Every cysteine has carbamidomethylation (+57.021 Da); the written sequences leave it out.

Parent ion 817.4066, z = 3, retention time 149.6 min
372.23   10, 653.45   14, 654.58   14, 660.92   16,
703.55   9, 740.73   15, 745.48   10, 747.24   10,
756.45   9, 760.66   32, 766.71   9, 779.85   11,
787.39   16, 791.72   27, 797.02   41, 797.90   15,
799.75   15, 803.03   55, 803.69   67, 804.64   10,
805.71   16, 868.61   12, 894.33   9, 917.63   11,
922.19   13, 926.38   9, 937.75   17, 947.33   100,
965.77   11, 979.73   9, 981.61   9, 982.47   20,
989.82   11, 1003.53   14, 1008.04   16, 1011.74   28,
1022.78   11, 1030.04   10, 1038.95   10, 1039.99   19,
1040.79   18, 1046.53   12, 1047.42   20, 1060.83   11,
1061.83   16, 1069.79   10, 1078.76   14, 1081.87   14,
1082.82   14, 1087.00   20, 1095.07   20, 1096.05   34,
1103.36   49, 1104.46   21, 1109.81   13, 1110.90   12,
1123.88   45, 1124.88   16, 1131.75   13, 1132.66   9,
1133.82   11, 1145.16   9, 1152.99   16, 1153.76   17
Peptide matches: unidentified

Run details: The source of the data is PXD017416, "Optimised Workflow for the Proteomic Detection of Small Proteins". Species sampled: Bacillus subtilis subsp. subtilis str. 168. Sample conditions: strain: 168 trp+; material: cells; extract: Lys-C digest; method: LTQ Orbitrap Elite, CID. Acquired with CID fragmentation. Fragments were measured at unit resolution, so match them within 0.5 m/z.